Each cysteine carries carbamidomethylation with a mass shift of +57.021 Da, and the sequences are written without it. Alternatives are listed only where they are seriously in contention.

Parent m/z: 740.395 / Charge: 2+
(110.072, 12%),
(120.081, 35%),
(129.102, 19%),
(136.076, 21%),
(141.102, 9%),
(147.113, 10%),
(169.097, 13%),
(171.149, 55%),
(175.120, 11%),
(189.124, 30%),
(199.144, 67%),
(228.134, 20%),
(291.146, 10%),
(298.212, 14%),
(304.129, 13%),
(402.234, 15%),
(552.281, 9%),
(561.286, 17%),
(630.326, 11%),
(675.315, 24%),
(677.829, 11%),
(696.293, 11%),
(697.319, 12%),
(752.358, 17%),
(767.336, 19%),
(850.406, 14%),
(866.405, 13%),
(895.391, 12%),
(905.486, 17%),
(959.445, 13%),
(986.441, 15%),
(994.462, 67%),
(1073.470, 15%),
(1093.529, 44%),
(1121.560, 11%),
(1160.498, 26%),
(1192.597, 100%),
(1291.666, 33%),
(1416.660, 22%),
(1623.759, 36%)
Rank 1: VVVQADGHVSEAVVA 0.90
Formula: C64H106N18O22; Intensity explained: 39%; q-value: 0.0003; Protein: Major facilitator superfamily (MFS) profile domain-containing protein (SMACR_01480, A0A8S8ZND5); Protein's organism: Sordaria macrospora; Neutral mass: 1478.775 Da; Order not fixed by the main ion series: Q4-V9, S10-E11, V14-A15
Explained peaks:
1192.597	b12
199.144	b2
171.149	a2
1291.666	b13
189.124	y2
561.286	b11 2+
905.486	b9
298.212	b3
110.072	immonium H
1121.560	b11
552.281	b11-H2O 2+

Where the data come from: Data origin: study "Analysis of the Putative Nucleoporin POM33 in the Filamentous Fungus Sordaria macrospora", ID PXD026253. Sample origin: Sordaria macrospora. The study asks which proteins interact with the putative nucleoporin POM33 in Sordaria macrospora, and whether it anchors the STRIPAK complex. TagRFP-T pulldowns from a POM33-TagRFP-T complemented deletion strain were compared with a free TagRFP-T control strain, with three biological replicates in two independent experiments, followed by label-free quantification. Experimental condition: material: mycelium; medium: biomalt maize medium (BMM), liquid; time: 3 days growth; extract: anti-TagRFP-T pulldown, in-gel tryptic digest. For digestion, trypsin was used. MS/MS acquired on Q Exactive HF. Note that fragments of known charge are reported as if singly charged.